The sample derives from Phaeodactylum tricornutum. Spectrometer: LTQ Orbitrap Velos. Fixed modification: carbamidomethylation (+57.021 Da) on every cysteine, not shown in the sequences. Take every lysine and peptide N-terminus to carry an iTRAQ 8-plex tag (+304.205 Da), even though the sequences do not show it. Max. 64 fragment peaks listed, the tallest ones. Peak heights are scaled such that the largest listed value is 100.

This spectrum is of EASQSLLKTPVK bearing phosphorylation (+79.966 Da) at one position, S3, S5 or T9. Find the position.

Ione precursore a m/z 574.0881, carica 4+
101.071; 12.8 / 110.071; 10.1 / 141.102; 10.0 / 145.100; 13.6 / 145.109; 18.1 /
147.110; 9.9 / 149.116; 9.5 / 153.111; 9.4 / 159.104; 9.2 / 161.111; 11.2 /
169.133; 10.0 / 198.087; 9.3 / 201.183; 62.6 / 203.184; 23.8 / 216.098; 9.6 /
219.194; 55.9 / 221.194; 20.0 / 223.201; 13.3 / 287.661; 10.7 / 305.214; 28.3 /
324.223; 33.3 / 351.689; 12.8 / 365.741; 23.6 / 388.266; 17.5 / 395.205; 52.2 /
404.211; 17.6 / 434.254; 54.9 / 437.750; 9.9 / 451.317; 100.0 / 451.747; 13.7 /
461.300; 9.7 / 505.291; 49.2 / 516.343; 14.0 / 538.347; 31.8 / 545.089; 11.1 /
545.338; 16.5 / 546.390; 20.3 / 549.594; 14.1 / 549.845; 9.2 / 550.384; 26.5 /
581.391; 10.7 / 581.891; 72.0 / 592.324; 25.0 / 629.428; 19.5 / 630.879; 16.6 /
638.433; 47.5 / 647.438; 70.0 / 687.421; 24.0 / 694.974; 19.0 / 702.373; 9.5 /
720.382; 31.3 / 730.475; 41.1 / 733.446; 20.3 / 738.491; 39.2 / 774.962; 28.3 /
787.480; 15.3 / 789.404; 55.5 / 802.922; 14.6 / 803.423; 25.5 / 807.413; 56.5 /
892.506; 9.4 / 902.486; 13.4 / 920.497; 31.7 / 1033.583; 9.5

Judged by y6^2+ at 687.421, b5 at 807.413 and b6 at 920.497, the fit is to T9 and not to S5. Agreement with b4 at 720.382, b5 at 807.413 and b6 at 920.497 is found for T9 but not for S3. Localized to T9: EASQSLLKT(ph)PVK.

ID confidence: 0.99
Annotated peaks: 101.071 [imm. Q], 198.087 [SQ-H2O internal], 216.098 [SQ internal], 305.214 [tag ion], 324.223 [y3^2+], 365.741 [y4-H3PO4^2+], 434.254 [b1], 451.317 [y1], 505.291 [b2], 546.390 [LK internal], 549.594 [p-H3PO4^4+], 549.845 [p-H3PO4^4+ isotope], 550.384 [y2], 581.891 [y5-H3PO4^2+], 592.324 [b3], 629.428 [y3-H2O], 630.879 [y5^2+], 638.433 [y6-H3PO4^2+], 647.438 [y3], 687.421 [y6^2+], 694.974 [y7-H3PO4^2+], 702.373 [b4-H2O], 720.382 [b4], 730.475 [y4-H3PO4], 733.446 [b8^2+], 738.491 [y8-H3PO4^2+], 774.962 [b9-H3PO4^2+], 787.480 [y8^2+], 789.404 [b5-H2O], 807.413 [b5], 892.506 [a6], 902.486 [b6-H2O], 920.497 [b6], 1033.583 [b7]